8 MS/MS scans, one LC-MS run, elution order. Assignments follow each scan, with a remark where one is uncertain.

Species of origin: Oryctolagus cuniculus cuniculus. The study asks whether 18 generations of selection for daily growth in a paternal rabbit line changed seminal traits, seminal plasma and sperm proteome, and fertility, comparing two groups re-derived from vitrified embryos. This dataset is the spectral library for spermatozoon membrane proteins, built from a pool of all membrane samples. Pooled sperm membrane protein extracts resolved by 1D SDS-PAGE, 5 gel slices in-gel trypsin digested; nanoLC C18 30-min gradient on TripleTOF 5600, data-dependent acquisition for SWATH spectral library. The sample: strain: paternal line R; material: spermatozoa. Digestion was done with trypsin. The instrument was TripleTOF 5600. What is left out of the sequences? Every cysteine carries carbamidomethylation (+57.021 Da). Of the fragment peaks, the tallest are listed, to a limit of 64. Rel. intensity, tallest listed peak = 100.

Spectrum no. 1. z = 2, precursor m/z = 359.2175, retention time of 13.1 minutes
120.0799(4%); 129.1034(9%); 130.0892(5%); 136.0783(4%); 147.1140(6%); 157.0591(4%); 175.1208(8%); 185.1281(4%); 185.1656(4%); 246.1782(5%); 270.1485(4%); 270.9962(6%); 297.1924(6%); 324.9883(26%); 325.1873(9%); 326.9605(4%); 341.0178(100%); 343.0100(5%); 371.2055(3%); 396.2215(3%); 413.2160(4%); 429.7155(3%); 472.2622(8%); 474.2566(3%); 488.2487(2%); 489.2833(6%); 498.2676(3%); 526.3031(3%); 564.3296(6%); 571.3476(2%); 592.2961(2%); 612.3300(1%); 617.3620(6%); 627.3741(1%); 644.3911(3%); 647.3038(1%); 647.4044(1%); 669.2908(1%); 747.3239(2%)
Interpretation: not identified

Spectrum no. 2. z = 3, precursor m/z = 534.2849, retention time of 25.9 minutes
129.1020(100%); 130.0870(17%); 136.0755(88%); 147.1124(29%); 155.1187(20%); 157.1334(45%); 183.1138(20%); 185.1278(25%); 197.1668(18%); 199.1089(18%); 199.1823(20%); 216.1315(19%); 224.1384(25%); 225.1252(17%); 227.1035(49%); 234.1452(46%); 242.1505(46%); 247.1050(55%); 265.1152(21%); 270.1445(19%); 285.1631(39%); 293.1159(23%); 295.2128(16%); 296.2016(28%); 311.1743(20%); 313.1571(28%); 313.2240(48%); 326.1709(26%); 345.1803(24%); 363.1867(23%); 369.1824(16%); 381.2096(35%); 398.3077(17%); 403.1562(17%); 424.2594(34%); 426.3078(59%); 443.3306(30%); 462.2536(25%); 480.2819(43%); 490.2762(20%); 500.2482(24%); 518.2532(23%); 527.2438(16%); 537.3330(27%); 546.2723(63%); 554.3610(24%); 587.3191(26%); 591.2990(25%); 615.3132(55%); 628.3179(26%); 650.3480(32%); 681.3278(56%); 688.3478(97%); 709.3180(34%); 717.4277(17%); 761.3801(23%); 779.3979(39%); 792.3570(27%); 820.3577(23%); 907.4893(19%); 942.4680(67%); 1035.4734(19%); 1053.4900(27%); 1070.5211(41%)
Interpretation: IKGDVDVSVPEVESK
Reliability: 0.99
Backbone bonds with an ion: 6 of 14
Fragment ions: y1-H2O = 129.1020, y1-NH3 = 130.0870, y1 = 147.1124, b4-NH3²⁺ = 199.1089, y2-H2O = 216.1315, y2 = 234.1452, y3-H2O = 345.1803, y3 = 363.1867, y4 = 462.2536, y5 = 591.2990, y6 = 688.3478, y10-H2O = 1070.5211

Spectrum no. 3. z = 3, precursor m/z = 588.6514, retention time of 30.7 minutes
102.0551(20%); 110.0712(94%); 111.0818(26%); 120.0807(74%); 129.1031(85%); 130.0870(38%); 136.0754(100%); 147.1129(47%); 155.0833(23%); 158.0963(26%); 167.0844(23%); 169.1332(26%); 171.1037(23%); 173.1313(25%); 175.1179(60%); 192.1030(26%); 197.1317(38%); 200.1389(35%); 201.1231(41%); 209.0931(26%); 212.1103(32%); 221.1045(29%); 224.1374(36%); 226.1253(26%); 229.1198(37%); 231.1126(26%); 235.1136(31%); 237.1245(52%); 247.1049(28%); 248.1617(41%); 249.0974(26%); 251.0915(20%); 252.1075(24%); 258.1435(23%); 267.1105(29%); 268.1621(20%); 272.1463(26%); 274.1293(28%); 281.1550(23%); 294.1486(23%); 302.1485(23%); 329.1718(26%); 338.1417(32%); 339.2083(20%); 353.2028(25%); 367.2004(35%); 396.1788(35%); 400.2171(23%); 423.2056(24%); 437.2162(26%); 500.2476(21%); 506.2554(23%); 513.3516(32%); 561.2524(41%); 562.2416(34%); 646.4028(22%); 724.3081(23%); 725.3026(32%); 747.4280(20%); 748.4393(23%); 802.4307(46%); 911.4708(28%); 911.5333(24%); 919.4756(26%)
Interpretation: unassigned

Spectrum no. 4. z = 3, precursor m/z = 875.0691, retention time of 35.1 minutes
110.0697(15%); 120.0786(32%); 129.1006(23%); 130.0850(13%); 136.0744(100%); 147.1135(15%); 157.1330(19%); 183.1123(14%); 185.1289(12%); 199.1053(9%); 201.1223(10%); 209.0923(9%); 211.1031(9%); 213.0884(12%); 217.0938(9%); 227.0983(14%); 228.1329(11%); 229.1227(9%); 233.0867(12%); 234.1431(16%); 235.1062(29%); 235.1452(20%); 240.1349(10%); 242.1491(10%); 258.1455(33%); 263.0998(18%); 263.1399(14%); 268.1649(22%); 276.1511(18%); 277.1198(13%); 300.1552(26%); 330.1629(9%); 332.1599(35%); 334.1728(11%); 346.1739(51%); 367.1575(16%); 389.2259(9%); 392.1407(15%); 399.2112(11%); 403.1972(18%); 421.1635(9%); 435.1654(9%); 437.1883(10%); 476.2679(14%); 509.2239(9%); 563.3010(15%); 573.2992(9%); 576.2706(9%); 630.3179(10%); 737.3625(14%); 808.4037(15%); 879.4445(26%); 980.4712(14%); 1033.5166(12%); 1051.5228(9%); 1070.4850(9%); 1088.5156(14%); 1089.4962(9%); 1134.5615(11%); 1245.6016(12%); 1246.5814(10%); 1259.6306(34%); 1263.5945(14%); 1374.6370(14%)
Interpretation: unassigned

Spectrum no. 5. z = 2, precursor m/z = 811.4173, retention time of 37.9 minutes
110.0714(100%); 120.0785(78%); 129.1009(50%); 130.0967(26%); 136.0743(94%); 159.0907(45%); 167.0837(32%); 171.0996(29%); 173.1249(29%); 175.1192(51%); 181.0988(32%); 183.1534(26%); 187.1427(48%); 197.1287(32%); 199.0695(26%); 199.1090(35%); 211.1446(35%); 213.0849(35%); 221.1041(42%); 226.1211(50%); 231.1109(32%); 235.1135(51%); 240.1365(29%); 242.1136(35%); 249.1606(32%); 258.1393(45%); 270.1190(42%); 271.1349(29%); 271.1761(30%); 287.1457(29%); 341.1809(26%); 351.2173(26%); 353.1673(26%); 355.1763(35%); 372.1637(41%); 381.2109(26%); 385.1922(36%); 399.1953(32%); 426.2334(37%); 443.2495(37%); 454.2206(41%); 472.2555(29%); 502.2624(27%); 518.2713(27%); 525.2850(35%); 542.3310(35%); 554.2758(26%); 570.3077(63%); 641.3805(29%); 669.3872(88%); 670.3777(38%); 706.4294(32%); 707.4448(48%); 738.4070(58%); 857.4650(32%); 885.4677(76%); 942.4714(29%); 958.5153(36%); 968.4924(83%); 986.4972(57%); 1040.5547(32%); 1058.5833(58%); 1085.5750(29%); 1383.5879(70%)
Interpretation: unknown

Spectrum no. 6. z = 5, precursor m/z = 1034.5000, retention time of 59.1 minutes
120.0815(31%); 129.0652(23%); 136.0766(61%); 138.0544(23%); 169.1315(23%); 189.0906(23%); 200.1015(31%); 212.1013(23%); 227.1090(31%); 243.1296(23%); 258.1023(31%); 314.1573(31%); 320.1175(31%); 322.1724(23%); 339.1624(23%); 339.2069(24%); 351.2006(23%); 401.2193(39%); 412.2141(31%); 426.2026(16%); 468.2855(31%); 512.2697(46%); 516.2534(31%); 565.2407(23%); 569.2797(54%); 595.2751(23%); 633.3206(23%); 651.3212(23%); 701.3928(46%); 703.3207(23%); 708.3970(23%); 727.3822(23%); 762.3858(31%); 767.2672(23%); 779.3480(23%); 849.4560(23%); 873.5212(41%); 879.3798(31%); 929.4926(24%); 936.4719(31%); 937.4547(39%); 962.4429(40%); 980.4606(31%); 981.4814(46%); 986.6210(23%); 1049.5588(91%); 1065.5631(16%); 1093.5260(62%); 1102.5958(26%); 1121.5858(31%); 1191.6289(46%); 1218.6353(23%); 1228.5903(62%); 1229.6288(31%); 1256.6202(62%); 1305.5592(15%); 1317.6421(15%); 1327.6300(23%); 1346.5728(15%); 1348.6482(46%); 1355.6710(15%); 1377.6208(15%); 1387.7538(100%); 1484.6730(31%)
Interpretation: unassigned

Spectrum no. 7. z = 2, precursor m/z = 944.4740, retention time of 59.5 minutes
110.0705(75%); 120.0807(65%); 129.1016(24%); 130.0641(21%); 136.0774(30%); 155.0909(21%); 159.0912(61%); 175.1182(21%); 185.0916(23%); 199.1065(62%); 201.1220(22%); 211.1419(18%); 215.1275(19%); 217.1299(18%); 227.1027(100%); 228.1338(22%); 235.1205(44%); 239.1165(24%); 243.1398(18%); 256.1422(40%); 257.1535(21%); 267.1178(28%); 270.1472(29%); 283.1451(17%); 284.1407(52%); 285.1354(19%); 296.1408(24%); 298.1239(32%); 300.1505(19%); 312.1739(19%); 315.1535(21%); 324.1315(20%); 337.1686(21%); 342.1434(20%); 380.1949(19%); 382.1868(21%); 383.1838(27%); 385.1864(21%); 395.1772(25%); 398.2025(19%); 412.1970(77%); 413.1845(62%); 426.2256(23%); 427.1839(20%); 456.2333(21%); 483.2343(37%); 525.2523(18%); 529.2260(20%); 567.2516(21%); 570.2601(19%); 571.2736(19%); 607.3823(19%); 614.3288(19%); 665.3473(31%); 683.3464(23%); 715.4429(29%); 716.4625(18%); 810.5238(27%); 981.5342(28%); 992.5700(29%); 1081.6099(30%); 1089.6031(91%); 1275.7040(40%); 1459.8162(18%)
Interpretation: AEPEWWPWQASLLFK
Reliability: 0.75
Fragment ions: Imm-F = 120.0807, y1-H2O = 129.1016, Imm-W = 159.0912, a3 = 270.1472, b4 = 427.1839, y5 = 607.3823, y8 = 992.5700, y9 = 1089.6031, y10 = 1275.7040

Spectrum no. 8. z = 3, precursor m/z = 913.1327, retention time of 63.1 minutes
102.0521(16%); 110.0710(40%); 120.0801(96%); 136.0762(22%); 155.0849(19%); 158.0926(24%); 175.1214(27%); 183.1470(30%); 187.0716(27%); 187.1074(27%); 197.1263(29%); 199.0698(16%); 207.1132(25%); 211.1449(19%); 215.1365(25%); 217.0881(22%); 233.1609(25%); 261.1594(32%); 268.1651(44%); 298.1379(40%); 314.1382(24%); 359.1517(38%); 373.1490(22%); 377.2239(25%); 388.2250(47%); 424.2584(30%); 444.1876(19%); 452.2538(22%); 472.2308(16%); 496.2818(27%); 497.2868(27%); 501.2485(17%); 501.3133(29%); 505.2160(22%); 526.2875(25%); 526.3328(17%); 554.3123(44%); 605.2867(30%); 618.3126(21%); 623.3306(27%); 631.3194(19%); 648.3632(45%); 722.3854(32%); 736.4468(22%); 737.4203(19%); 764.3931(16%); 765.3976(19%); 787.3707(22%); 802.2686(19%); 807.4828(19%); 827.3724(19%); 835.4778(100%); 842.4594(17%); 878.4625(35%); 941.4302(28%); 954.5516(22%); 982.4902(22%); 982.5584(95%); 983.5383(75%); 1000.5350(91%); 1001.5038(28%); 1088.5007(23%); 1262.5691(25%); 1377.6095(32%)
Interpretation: none found